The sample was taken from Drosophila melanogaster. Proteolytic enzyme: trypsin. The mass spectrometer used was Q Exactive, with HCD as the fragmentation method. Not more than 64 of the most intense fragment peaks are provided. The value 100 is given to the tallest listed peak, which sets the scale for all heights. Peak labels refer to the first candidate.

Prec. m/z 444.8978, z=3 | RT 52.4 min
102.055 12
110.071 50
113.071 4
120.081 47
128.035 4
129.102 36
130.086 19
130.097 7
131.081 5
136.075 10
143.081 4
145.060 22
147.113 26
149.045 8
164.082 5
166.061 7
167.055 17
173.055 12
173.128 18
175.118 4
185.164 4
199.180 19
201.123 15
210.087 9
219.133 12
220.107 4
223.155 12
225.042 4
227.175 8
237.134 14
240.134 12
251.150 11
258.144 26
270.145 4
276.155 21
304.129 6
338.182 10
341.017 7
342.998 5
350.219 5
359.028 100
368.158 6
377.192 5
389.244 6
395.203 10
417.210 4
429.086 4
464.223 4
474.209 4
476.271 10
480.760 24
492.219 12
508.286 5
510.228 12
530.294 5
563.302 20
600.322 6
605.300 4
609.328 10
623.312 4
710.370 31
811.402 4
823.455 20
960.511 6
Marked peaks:
mz,ion
147.113,y1 +K
276.155,y2 +E
476.271,y4 +SI
563.302,y5 +S
710.370,y6 +F
823.455,y7 +I
960.511,y8 +H
480.760,y8++
530.294,y9++ +V
609.328,y11++ +GT
173.055,b2 +N[Deamidated]G
510.228,b5 +TVH
623.312,b6 +I
129.102,y1-H2O
130.086,y1-NH3
258.144,y2-H2O
600.322,y11-H2O++
492.219,b5-H2O
605.300,b6-H2O
145.060,a2
173.128,internal TV-CO
201.123,internal TV
223.155,internal HI-CO
237.134,internal VH
251.150,internal HI
338.182,internal TVH
350.219,internal VHI
395.203,internal GTVH
102.055,imm E
110.071,imm H
120.081,imm F
Interpretation: N[Deamidated]GTVHIFSSIEK (0.99)
PTMs: deamidation on N1
Molecular formula: C59H93N15O20
Precursor mass error: -0.4 ppm
Matched intensity: 63%
Source protein: FACT complex subunit Ssrp1 (Ssrp, Q05344)
Protein positions: 397-408